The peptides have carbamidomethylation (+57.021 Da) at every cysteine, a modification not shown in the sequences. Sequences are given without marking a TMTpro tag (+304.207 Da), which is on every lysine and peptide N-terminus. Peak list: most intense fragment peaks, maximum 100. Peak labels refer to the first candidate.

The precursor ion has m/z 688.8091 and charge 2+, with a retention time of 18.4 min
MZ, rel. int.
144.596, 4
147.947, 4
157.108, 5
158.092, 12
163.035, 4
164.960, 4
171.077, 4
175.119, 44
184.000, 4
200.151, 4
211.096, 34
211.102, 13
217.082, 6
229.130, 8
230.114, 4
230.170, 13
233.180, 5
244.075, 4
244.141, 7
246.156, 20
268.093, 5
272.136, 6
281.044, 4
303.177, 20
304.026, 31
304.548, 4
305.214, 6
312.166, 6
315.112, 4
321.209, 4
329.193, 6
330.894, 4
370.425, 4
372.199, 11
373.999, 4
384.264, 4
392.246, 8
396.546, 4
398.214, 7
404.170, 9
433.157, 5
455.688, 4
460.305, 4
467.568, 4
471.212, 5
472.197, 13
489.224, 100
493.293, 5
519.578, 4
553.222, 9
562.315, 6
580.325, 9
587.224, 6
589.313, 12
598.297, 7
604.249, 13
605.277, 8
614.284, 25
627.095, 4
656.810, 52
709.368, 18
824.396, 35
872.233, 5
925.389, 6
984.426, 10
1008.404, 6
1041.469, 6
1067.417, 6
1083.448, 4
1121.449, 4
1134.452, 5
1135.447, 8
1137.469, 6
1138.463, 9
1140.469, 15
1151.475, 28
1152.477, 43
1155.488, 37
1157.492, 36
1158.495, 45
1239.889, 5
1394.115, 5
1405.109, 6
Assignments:
y1 +R: 175.119
y2 +A: 246.156
y4 +CM[+15.9949]: 553.222
b1 +S: 392.246
b2 +T: 493.293
b3 +S: 580.325
b4 +E: 709.368
b5 +D: 824.396
b6 +C: 984.426
y1-H2O: 157.108
y1-NH3: 158.092
y2-NH3: 229.130
y3-CH4SO: 329.193
y4-CH4SO: 489.224
y5-CH4SO: 604.249
b3-H2O: 562.315
parent-CH4SO++: 656.810
whole tag: 305.214
Top candidate: STSEDCM[+15.9949]AR, probability 0.99
Modifications: oxidation on M7
Formula: C46[13C]7H90N14[15N]2O22S2
Theoretical neutral mass: 1375.6033 Da
Error: +0.3 ppm
Intensity explained: 37%
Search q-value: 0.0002
Protein match: Vitamin D-binding protein (Gc, P04276)
Organism: Rattus norvegicus
Measured neutral mass: 1375.604 Da
Order not shown by the fragments: none

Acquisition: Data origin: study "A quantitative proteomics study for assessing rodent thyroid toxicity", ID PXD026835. Sample source (organism): Rattus norvegicus. Experimental condition: strain: Wistar (RjHan:WI), male; material: liver; fraction: 2. Protease: trypsin. Recorded with HCD fragmentation (instrument: Q Exactive HF).